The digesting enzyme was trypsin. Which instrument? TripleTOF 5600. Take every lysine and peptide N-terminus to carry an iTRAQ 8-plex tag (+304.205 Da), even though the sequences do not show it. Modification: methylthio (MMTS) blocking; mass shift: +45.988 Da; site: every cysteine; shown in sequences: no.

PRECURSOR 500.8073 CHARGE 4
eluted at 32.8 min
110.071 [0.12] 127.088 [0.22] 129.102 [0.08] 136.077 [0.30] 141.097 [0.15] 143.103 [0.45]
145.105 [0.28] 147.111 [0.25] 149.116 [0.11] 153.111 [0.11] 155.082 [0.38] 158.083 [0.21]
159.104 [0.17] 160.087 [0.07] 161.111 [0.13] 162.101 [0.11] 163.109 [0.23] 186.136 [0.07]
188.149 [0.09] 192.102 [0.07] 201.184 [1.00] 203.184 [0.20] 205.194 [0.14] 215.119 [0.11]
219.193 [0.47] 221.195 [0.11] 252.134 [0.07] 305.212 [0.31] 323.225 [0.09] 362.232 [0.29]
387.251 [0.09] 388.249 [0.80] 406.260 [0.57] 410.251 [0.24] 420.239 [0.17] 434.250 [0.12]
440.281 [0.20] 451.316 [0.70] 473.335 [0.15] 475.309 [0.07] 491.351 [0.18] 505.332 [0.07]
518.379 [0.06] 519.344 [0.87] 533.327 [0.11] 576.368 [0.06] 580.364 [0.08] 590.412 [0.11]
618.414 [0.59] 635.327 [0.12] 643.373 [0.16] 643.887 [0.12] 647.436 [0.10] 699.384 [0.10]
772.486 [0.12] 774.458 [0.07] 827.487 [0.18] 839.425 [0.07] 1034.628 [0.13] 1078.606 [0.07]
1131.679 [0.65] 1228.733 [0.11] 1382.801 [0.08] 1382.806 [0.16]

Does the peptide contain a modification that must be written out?
No, there is none to report.

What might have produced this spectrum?
* TLVPGPPGSSRPVK (confidence 99%)

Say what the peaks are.
- 519.344: b2
- 451.316: y1
- 1131.679: y8
- 618.414: b3
- 406.260: b1
- 305.212: cleaved tag
- 410.251: y9^3+
- 491.351: a2
- 643.373: y10^2+
- 1382.806: y11
- 1034.628: y7
- 772.486: b5
- 590.412: a3
- 1228.733: y9
- 647.436: y3
- 252.134: int. PGP